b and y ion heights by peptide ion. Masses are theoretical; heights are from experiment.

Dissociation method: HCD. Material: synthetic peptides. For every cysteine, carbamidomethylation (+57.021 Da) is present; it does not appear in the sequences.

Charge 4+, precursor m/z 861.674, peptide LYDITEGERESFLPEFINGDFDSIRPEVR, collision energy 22
- mass_to_charge 175.119; height 7; ann y1
- mass_to_charge 274.187; height 36; ann y2
- mass_to_charge 277.155; height 103; ann b2
- mass_to_charge 392.182; height 137; ann b3
- mass_to_charge 428.754; height 16; ann y7(2+)
- mass_to_charge 500.283; height 7; ann y4
- mass_to_charge 505.266; height 41; ann b4
- mass_to_charge 539.264; height 5; ann b9(2+)
- mass_to_charge 555.618; height 7; ann y14(3+)
- mass_to_charge 559.801; height 24; ann y9(2+)
- mass_to_charge 603.786; height 19; ann b10(2+)
- mass_to_charge 606.313; height 17; ann b5
- mass_to_charge 617.315; height 12; ann y10(2+)
- mass_to_charge 630.983; height 999; ann y16(3+)
- mass_to_charge 645.826; height 65; ann y11(2+)
- mass_to_charge 647.302; height 58; ann b11(2+)
- mass_to_charge 668.678; height 129; ann y17(3+)
- mass_to_charge 702.847; height 150; ann y12(2+)
- mass_to_charge 717.701; height 4; ann y18(3+)
- mass_to_charge 720.836; height 217; ann b12(2+)
- mass_to_charge 735.356; height 17; ann b6
- mass_to_charge 759.389; height 120; ann y13(2+)
- mass_to_charge 777.378; height 260; ann b13(2+)
- mass_to_charge 792.377; height 3; ann b7
- mass_to_charge 825.904; height 15; ann b14(2+)
- mass_to_charge 832.923; height 114; ann y14(2+)
- mass_to_charge 841.759; height 13; ann y21(3+)
- mass_to_charge 856.500; height 14; ann y7
- mass_to_charge 884.773; height 7; ann y22(3+)
- mass_to_charge 890.425; height 27; ann b15(2+)
- mass_to_charge 897.444; height 59; ann y15(2+)
- mass_to_charge 903.780; height 56; ann y23(3+)
- mass_to_charge 921.420; height 6; ann b8
- mass_to_charge 945.971; height 996; ann y16(2+)
- mass_to_charge 963.960; height 28; ann b16(2+)
- mass_to_charge 980.477; height 117; ann y25(3+)
- mass_to_charge 982.138; height 3; ann b25(3+)
- mass_to_charge 1002.513; height 46; ann y17(2+)
- mass_to_charge 1018.172; height 36; ann y26(3+)
- mass_to_charge 1020.502; height 13; ann b17(2+)
- mass_to_charge 1056.514; height 176; ann y27(3+)
- mass_to_charge 1057.503; height 172; ann b27(3+)
- mass_to_charge 1076.047; height 17; ann y18(2+)
- mass_to_charge 1077.521; height 14; ann b9
- mass_to_charge 1077.523; height 14; ann b18(2+)
- mass_to_charge 1110.869; height 24; ann y28(3+)
- mass_to_charge 1118.595; height 4; ann y9
- mass_to_charge 1119.563; height 7; ann y19(2+)
- mass_to_charge 1184.084; height 4; ann y20(2+)
- mass_to_charge 1206.564; height 5; ann b10
- mass_to_charge 1293.596; height 17; ann b11
- mass_to_charge 1294.595; height 10; ann b22(2+)
- mass_to_charge 1440.664; height 61; ann b12
- mass_to_charge 1553.748; height 135; ann b13

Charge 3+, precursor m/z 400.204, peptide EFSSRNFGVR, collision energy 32
- mass_to_charge 175.119; height 409; ann y1
- mass_to_charge 239.642; height 10; ann y4(2+)
- mass_to_charge 274.187; height 62; ann y2
- mass_to_charge 331.209; height 317; ann y3
- mass_to_charge 374.714; height 80; ann y6(2+)
- mass_to_charge 418.230; height 283; ann y7(2+)
- mass_to_charge 461.746; height 999; ann y8(2+)
- mass_to_charge 478.277; height 106; ann y4
- mass_to_charge 535.281; height 106; ann y9(2+)
- mass_to_charge 592.320; height 109; ann y5

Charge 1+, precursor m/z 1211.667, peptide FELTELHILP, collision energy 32
- mass_to_charge 277.118; height 144; ann b2
- mass_to_charge 390.202; height 103; ann b3
- mass_to_charge 479.298; height 65; ann y4
- mass_to_charge 491.250; height 87; ann b4
- mass_to_charge 620.293; height 233; ann b5
- mass_to_charge 733.377; height 259; ann b6
- mass_to_charge 870.436; height 999; ann b7
- mass_to_charge 983.520; height 426; ann b8
- mass_to_charge 1096.604; height 143; ann b9

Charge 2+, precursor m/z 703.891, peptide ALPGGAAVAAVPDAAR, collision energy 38
- mass_to_charge 175.119; height 418; ann y1
- mass_to_charge 185.128; height 124; ann b2
- mass_to_charge 246.156; height 39; ann y2
- mass_to_charge 282.181; height 42; ann b3
- mass_to_charge 317.193; height 464; ann y3
- mass_to_charge 467.261; height 30; ann b6
- mass_to_charge 529.273; height 373; ann y5
- mass_to_charge 538.298; height 44; ann b7
- mass_to_charge 611.831; height 41; ann y14(2+)
- mass_to_charge 628.341; height 199; ann y6
- mass_to_charge 699.378; height 422; ann y7
- mass_to_charge 770.416; height 999; ann y8
- mass_to_charge 869.484; height 477; ann y9
- mass_to_charge 940.521; height 323; ann y10
- mass_to_charge 1011.558; height 99; ann y11
- mass_to_charge 1068.580; height 124; ann y12
- mass_to_charge 1125.601; height 229; ann y13
- mass_to_charge 1222.654; height 121; ann y14

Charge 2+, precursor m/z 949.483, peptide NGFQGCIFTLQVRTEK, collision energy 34
- mass_to_charge 147.113; height 221; ann y1
- mass_to_charge 172.072; height 354; ann b2
- mass_to_charge 319.140; height 547; ann b3
- mass_to_charge 533.304; height 183; ann y4
- mass_to_charge 726.387; height 189; ann y12(2+)
- mass_to_charge 760.431; height 308; ann y6
- mass_to_charge 873.515; height 216; ann y7
- mass_to_charge 974.563; height 498; ann y8
- mass_to_charge 1121.631; height 999; ann y9
- mass_to_charge 1234.715; height 450; ann y10
- mass_to_charge 1394.746; height 150; ann y11
- mass_to_charge 1451.767; height 858; ann y12
- mass_to_charge 1579.826; height 230; ann y13

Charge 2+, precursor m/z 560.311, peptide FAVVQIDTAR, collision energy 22
- mass_to_charge 175.119; height 22; ann y1
- mass_to_charge 219.113; height 713; ann b2
- mass_to_charge 246.156; height 21; ann y2
- mass_to_charge 318.181; height 690; ann b3
- mass_to_charge 347.204; height 69; ann y3
- mass_to_charge 352.190; height 92; ann y6(2+)
- mass_to_charge 401.725; height 115; ann y7(2+)
- mass_to_charge 417.250; height 270; ann b4
- mass_to_charge 451.259; height 331; ann y8(2+)
- mass_to_charge 462.231; height 263; ann y4
- mass_to_charge 486.777; height 47; ann y9(2+)
- mass_to_charge 545.308; height 125; ann b5
- mass_to_charge 575.315; height 477; ann y5
- mass_to_charge 658.392; height 82; ann b6
- mass_to_charge 703.373; height 999; ann y6
- mass_to_charge 773.419; height 25; ann b7
- mass_to_charge 802.442; height 962; ann y7
- mass_to_charge 874.467; height 6; ann b8
- mass_to_charge 901.510; height 447; ann y8
- mass_to_charge 945.504; height 6; ann b9
- mass_to_charge 972.547; height 81; ann y9

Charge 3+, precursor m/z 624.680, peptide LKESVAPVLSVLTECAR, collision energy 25
- mass_to_charge 175.119; height 56; ann y1
- mass_to_charge 242.186; height 46; ann b2
- mass_to_charge 246.156; height 29; ann y2
- mass_to_charge 318.642; height 41; ann y5(2+)
- mass_to_charge 363.213; height 76; ann b7(2+)
- mass_to_charge 371.229; height 15; ann b3
- mass_to_charge 375.184; height 79; ann y6(2+)
- mass_to_charge 406.187; height 128; ann y3
- mass_to_charge 412.747; height 59; ann b8(2+)
- mass_to_charge 424.718; height 34; ann y7(2+)
- mass_to_charge 468.234; height 25; ann y8(2+)
- mass_to_charge 469.289; height 72; ann b9(2+)
- mass_to_charge 512.805; height 109; ann b10(2+)
- mass_to_charge 535.229; height 300; ann y4
- mass_to_charge 557.329; height 65; ann b5
- mass_to_charge 562.340; height 51; ann b11(2+)
- mass_to_charge 618.882; height 12; ann b12(2+)
- mass_to_charge 622.837; height 75; ann y11(2+)
- mass_to_charge 628.366; height 117; ann b6
- mass_to_charge 636.277; height 999; ann y5
- mass_to_charge 658.356; height 15; ann y12(2+)
- mass_to_charge 669.406; height 32; ann b13(2+)
- mass_to_charge 725.419; height 28; ann b7
- mass_to_charge 749.361; height 927; ann y6
- mass_to_charge 824.488; height 259; ann b8
- mass_to_charge 848.429; height 133; ann y7
- mass_to_charge 935.461; height 262; ann y8
- mass_to_charge 937.572; height 108; ann b9
- mass_to_charge 1024.604; height 112; ann b10
- mass_to_charge 1048.546; height 54; ann y9
- mass_to_charge 1123.672; height 116; ann b11
- mass_to_charge 1236.756; height 19; ann b12
- mass_to_charge 1244.667; height 11; ann y11

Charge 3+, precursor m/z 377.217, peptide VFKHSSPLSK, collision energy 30
- mass_to_charge 147.113; height 521; ann y1
- mass_to_charge 222.644; height 137; ann y4(2+)
- mass_to_charge 234.145; height 690; ann y2
- mass_to_charge 247.144; height 97; ann b2
- mass_to_charge 266.160; height 43; ann y5(2+)
- mass_to_charge 343.685; height 34; ann b6(2+)
- mass_to_charge 347.229; height 158; ann y3
- mass_to_charge 375.239; height 27; ann b3
- mass_to_charge 378.206; height 999; ann y7(2+)
- mass_to_charge 442.253; height 308; ann y8(2+)
- mass_to_charge 444.282; height 642; ann y4
- mass_to_charge 515.788; height 469; ann y9(2+)
- mass_to_charge 531.314; height 252; ann y5
- mass_to_charge 618.346; height 554; ann y6
- mass_to_charge 686.362; height 43; ann b6
- mass_to_charge 755.405; height 787; ann y7

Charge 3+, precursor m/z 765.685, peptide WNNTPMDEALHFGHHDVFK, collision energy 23
- mass_to_charge 147.113; height 40; ann y1
- mass_to_charge 197.128; height 34; ann y3(2+)
- mass_to_charge 301.130; height 190; ann b2
- mass_to_charge 393.250; height 34; ann y3
- mass_to_charge 415.172; height 35; ann b3
- mass_to_charge 516.220; height 159; ann b4
- mass_to_charge 562.275; height 32; ann y9(2+)
- mass_to_charge 645.336; height 29; ann y5
- mass_to_charge 890.417; height 999; ann y15(2+)
- mass_to_charge 940.941; height 254; ann y16(2+)
- mass_to_charge 997.963; height 486; ann y17(2+)
- mass_to_charge 1054.984; height 200; ann y18(2+)
- mass_to_charge 1074.971; height 57; ann b18(2+)

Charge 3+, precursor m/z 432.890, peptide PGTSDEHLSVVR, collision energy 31
- mass_to_charge 155.081; height 252; ann b2
- mass_to_charge 175.119; height 447; ann y1
- mass_to_charge 256.129; height 71; ann b3
- mass_to_charge 274.187; height 56; ann y2
- mass_to_charge 355.719; height 243; ann y6(2+)
- mass_to_charge 362.648; height 219; ann b7(2+)
- mass_to_charge 373.256; height 89; ann y3
- mass_to_charge 419.190; height 37; ann b8(2+)
- mass_to_charge 420.240; height 99; ann y7(2+)
- mass_to_charge 458.188; height 127; ann b5
- mass_to_charge 460.288; height 688; ann y4
- mass_to_charge 477.754; height 102; ann y8(2+)
- mass_to_charge 521.270; height 274; ann y9(2+)
- mass_to_charge 571.794; height 265; ann y10(2+)
- mass_to_charge 573.372; height 539; ann y5
- mass_to_charge 587.231; height 104; ann b6
- mass_to_charge 600.304; height 999; ann y11(2+)
- mass_to_charge 710.431; height 149; ann y6
- mass_to_charge 724.290; height 89; ann b7
- mass_to_charge 839.473; height 59; ann y7
- mass_to_charge 954.500; height 52; ann y8
- mass_to_charge 1041.532; height 54; ann y9

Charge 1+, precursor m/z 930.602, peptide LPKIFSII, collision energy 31
- mass_to_charge 211.144; height 235; ann b2
- mass_to_charge 339.239; height 853; ann b3
- mass_to_charge 452.323; height 999; ann b4
- mass_to_charge 599.392; height 534; ann b5
- mass_to_charge 686.424; height 644; ann b6
- mass_to_charge 720.465; height 161; ann y6
- mass_to_charge 799.508; height 845; ann b7
- mass_to_charge 817.518; height 202; ann y7

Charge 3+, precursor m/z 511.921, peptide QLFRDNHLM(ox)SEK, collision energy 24
- mass_to_charge 147.113; height 248; ann y1
- mass_to_charge 242.150; height 98; ann b2
- mass_to_charge 363.187; height 38; ann y3
- mass_to_charge 380.687; height 123; ann y6(2+)
- mass_to_charge 437.708; height 833; ann y7(2+)
- mass_to_charge 456.228; height 270; ann b7(2+)
- mass_to_charge 495.221; height 27; ann y8(2+)
- mass_to_charge 510.223; height 241; ann y4
- mass_to_charge 512.770; height 280; ann b8(2+)
- mass_to_charge 573.272; height 21; ann y9(2+)
- mass_to_charge 586.287; height 112; ann b9(2+)
- mass_to_charge 623.307; height 291; ann y5
- mass_to_charge 629.803; height 99; ann b10(2+)
- mass_to_charge 646.806; height 999; ann y10(2+)
- mass_to_charge 660.346; height 459; ann b5
- mass_to_charge 694.325; height 365; ann b11(2+)
- mass_to_charge 703.348; height 417; ann y11(2+)
- mass_to_charge 774.389; height 98; ann b6
- mass_to_charge 911.448; height 40; ann b7